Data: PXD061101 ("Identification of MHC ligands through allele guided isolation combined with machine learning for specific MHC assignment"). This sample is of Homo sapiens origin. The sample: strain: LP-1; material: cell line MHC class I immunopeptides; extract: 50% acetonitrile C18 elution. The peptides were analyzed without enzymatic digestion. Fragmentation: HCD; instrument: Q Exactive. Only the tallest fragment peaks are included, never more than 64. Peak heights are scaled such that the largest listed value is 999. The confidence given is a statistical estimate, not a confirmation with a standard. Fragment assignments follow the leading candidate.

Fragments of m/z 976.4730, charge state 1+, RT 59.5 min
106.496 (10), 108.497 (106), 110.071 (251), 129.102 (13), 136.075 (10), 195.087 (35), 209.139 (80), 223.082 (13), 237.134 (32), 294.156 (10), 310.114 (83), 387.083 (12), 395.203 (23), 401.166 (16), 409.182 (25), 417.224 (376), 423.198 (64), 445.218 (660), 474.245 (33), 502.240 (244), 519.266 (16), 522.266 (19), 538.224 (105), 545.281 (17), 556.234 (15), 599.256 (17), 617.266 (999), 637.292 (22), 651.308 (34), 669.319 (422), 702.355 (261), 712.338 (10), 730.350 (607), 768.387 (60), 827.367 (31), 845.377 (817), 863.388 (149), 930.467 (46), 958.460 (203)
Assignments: 617.27 [b6] | 845.38 [b8] | 445.22 [b4] | 730.35 [b7] | 669.32 [y6] | 417.22 [a4] | 702.36 [a7] | 110.07 [imm H] | 502.24 [b5] | 958.46 [precursor-H2O] | 310.11 [int(HGD)] | 209.14 [int(VH-CO)] | 423.20 [int(HGDL)] | 768.39 [y7] | 195.09 [int(HG)] | 651.31 [y6-H2O] | 474.25 [a5] | 237.13 [int(VH)] | 827.37 [b8-H2O] | 409.18 [int(VHGD)] | 599.26 [b6-H2O] | 401.17 [int(GDLD)] | 712.34 [b7-H2O] | 294.16 [int(VHG)]
Candidates, best first:
- [Gln->pyro-Glu]-QPVHGDLDL - weak
- [Gln->pyro-Glu]-QPVHGDIDL - weak
Measured neutral mass: 975.466 Da